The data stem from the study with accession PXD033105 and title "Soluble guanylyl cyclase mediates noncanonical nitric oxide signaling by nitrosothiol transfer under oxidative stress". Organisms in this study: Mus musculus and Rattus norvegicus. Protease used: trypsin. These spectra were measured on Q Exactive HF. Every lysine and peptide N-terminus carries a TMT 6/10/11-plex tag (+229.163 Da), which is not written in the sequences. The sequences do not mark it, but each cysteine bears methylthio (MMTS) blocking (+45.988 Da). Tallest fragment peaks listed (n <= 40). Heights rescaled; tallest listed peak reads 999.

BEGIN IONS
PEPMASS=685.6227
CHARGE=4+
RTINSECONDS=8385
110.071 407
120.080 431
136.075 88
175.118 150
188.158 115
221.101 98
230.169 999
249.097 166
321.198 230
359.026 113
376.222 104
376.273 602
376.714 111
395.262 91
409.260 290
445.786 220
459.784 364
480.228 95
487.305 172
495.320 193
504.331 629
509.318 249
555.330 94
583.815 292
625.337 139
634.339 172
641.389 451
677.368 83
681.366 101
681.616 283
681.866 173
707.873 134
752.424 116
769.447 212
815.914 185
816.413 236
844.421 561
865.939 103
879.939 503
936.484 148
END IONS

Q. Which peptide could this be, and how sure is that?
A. KTETVCTFTDGALVQHQK
Confidence: 0.99

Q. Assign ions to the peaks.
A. 110.07 (imm. H), 120.08 (imm. F), 230.17 (intact tag), 321.20 (y3^2), 376.27 (y1), 376.71 (y4-NH3^2), 409.26 (b3^2), 459.78 (b4^2), 487.31 (y2-NH3), 504.33 (y2), 509.32 (b5^2), 555.33 (y8^2), 583.82 (b6^2), 625.34 (b7-H2O^2), 634.34 (b7^2), 641.39 (y3), 681.37 (precursor-NH3^4), 681.62 (precursor-NH3^4+i), 681.87 (precursor-NH3^4+2i), 707.87 (b8^2), 752.42 (y4-NH3), 769.45 (y4), 815.91 (b10^2), 816.41 (b10^2+i), 844.42 (b11^2), 879.94 (b12^2), 936.48 (b13^2)

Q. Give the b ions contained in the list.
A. b3, b4, b5, b6, b7, b8, b10, b11, b12 and b13.